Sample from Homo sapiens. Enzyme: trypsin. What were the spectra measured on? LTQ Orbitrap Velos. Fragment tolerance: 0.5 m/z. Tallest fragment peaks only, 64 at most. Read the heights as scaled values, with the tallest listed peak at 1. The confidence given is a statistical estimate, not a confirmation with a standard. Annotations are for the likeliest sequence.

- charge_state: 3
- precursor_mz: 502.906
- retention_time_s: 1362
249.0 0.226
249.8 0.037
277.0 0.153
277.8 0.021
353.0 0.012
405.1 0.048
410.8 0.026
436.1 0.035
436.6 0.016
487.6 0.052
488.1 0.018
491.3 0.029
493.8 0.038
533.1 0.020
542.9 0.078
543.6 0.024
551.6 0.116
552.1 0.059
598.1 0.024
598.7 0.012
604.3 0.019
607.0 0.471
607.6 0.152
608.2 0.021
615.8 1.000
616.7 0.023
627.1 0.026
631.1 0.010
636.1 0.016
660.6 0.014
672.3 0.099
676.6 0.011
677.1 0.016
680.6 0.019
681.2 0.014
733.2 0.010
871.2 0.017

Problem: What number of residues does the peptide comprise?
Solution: A total of 12 residues.

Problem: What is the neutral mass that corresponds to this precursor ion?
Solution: The calculation (m/z − 1.00728) × 3 returns 1505.696 Da.

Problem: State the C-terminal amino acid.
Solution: K, lysine.

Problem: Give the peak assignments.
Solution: 627.1 (y5), 436.1 (y7++ +PF), 487.6 (y8++ +C), 551.6 (y9++ +Q), 615.8 (y10++ +Q), 410.8 (y10+++), 672.3 (y11++ +L), 277.0 (b2 +YL), 405.1 (b3 +Q), 733.2 (b6 +QCP), 607.6 (y10-NH3++), 249.0 (a2)

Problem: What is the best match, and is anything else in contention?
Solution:
- YLQQCPFDEHVK (prob. 0.99)

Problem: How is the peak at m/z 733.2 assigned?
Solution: m/z 733.2 is b6: the first 6 residues (YLQQCP), charge 1+.

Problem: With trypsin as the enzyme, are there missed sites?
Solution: None.

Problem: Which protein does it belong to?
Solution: Albumin (ALB, P02769, Bos taurus), residues 54 to 65.

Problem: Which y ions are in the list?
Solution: y5, y7, y8, y9, y10 and y11.